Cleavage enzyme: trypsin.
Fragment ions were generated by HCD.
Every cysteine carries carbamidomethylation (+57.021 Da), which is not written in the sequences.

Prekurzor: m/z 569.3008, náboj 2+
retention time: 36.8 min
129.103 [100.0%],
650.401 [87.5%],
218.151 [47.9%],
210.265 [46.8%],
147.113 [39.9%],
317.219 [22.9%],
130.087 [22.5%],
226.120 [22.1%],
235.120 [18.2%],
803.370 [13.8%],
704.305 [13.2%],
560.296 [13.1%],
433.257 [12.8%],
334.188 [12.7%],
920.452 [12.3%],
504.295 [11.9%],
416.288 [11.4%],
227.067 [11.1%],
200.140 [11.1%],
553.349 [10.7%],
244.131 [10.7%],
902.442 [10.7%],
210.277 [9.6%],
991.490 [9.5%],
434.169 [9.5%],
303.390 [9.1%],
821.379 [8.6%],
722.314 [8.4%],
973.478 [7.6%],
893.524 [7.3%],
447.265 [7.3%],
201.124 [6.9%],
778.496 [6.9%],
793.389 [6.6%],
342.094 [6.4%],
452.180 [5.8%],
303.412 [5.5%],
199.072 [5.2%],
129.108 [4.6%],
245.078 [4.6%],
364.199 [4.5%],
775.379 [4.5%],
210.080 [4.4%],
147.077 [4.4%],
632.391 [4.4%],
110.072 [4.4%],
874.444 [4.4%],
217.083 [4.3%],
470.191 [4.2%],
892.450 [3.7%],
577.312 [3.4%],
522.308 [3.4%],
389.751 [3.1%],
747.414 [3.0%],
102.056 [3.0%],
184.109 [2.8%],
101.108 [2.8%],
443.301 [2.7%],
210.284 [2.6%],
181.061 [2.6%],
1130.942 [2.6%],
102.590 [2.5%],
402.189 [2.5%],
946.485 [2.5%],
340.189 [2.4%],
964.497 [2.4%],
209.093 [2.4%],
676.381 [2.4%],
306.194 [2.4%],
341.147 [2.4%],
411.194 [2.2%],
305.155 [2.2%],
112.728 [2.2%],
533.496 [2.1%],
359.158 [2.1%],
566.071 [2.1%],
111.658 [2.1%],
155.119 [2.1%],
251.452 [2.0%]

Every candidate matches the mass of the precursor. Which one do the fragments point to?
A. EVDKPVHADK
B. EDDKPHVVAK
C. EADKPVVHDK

EDDKPHVVAK, listed as B.

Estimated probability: 0.99
Fragment ions: 147.113 -> y1, 218.151 -> y2, 317.219 -> y3, 416.288 -> y4, 553.349 -> y5, 650.401 -> y6, 778.496 -> y7, 389.751 -> y7++, 893.524 -> y8, 447.265 -> y8++, 245.078 -> b2, 722.314 -> b6, 821.379 -> b7, 411.194 -> b7++, 920.452 -> b8, 991.490 -> b9, 129.103 -> y1-H2O, 130.087 -> y1-NH3, 200.140 -> y2-H2O, 201.124 -> y2-NH3, 227.067 -> b2-H2O, 342.094 -> b3-H2O, 470.191 -> b4-H2O, 704.305 -> b6-H2O, 803.370 -> b7-H2O, 402.189 -> b7-H2O++, 902.442 -> b8-H2O, 973.478 -> b9-H2O, 102.056 -> a1, 217.083 -> a2, 793.389 -> a7, 892.450 -> a8, 560.296 -> precursor-H2O++, 235.120 -> internal PH, 244.131 -> internal DK, 334.188 -> internal PHV, 359.158 -> internal DDK, 433.257 -> internal PHVV, 504.295 -> internal PHVVA, 101.108 -> imm K, 110.072 -> imm H